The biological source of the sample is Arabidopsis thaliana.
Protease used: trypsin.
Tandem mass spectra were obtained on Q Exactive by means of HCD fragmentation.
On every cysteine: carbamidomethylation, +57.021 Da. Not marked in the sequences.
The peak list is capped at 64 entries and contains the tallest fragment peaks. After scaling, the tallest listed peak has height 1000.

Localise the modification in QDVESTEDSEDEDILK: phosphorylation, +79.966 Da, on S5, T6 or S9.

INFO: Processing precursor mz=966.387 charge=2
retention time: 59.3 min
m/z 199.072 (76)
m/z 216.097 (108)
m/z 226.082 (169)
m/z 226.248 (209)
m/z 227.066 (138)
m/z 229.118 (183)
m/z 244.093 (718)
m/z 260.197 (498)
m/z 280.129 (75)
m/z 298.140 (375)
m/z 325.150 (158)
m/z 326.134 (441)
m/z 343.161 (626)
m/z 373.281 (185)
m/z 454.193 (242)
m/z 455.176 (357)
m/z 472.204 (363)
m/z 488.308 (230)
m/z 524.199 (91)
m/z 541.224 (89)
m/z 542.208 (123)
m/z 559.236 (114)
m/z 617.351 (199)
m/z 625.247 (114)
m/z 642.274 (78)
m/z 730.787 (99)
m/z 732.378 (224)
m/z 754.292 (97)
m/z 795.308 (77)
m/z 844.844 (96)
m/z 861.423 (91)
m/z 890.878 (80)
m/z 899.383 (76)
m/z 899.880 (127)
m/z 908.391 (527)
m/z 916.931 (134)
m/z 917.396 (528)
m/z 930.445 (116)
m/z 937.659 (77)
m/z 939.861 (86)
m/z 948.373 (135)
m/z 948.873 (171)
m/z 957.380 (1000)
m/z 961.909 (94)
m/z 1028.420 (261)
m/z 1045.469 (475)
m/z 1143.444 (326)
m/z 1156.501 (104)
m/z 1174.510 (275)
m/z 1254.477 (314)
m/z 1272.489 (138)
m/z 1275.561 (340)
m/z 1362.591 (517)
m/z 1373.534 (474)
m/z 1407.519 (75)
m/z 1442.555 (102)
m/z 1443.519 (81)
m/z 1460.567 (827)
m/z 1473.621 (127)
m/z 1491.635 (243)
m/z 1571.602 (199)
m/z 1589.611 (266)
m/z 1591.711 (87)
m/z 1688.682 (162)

So it is S9: QDVESTEDS(ph)EDEDILK. The ion evidence from y8 at 1028.420, y9 at 1143.444 and y10 at 1272.489 matches a modified S9 and not a modification on T6. Placement on S9 fits y8 at 1028.420, y9 at 1143.444 and y11 at 1373.534; placement on S5 does not.

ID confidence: firm, 99%
Ion assignments: [(216.097, "a2"), (226.082, "b2-H2O"), (227.066, "b2-NH3"), (229.118, "int. VE"), (244.093, "b2"), (260.197, "y2"), (325.150, "b3-H2O"), (326.134, "b3-NH3"), (343.161, "b3"), (373.281, "y3"), (454.193, "b4-H2O"), (455.176, "b4-NH3"), (472.204, "b4"), (488.308, "y4"), (541.224, "b5-H2O"), (542.208, "b5-NH3"), (559.236, "b5"), (617.351, "y5"), (642.274, "b6-H2O"), (730.787, "y12 2+"), (732.378, "y6"), (795.308, "y13 2+"), (844.844, "y14 2+"), (861.423, "y7"), (917.396, "precursor-H3PO4 2+"), (930.445, "y8-H3PO4"), (957.380, "precursor-H2O 2+"), (1028.420, "y8"), (1045.469, "y9-H3PO4"), (1143.444, "y9"), (1174.510, "y10-H3PO4"), (1254.477, "y10-H2O"), (1272.489, "y10"), (1275.561, "y11-H3PO4"), (1362.591, "y12-H3PO4"), (1373.534, "y11"), (1442.555, "y12-H2O"), (1460.567, "y12"), (1491.635, "y13-H3PO4"), (1571.602, "y13-H2O"), (1589.611, "y13"), (1688.682, "y14")]